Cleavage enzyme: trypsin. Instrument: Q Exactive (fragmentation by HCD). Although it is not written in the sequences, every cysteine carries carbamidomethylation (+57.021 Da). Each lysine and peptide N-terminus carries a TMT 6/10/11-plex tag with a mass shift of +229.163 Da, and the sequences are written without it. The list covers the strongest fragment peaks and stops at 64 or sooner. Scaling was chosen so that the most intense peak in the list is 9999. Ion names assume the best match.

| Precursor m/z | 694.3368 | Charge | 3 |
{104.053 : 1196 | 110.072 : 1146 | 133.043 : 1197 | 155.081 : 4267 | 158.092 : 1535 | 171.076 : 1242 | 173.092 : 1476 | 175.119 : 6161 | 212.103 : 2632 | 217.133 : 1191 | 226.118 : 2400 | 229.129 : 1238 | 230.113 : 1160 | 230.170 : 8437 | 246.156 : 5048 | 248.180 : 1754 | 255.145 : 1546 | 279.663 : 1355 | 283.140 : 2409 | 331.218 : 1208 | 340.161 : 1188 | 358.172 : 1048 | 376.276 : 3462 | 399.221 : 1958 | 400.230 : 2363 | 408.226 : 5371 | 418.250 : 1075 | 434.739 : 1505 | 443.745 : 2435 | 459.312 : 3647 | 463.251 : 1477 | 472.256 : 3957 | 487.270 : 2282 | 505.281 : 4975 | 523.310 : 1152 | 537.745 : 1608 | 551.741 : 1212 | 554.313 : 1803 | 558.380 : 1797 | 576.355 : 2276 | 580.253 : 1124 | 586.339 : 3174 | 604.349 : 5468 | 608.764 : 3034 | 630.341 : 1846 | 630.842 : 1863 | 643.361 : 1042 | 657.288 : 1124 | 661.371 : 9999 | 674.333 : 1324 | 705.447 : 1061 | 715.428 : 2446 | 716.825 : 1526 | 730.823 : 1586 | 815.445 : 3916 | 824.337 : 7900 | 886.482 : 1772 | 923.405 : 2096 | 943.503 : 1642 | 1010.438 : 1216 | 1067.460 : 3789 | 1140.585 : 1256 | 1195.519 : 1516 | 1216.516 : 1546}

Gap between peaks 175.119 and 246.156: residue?
The two peaks differ by 71.037; this matches alanine (A), residue mass 71.037.

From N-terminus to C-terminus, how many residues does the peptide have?
Length: 20 residues.

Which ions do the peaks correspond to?
175.12 y1 +R, 246.16 y2 +A, 824.34 y7, 923.41 y8 +V, 1010.44 y9 +S, 1067.46 y10 +G, 1195.52 y12 +GA, 331.22 b1 +T, 418.25 b2 +S, 505.28 b3 +S, 604.35 b4 +V, 661.37 b5 +G, 815.45 b7 +PG, 886.48 b8 +A, 943.50 b9 +G, 158.09 y1-NH3, 229.13 y2-NH3, 358.17 y3-NH3, 230.11 y4-NH3²⁺, 487.27 b3-H2O, 586.34 b4-H2O, 643.36 b5-H2O, 1140.59 b12-H2O, 576.36 a4, 155.08 internal GP, 212.10 internal GPG, 226.12 internal PGA, 283.14 internal GPGA, 104.05 immonium M, 133.04 immonium C(cam), 230.17 cleaved tag

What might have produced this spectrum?
1. TSSVGPGAGAGSVMGCTEAR - 99%

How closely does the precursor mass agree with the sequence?
Calculation gives m/z 694.3366, hence an error of +0.3 ppm.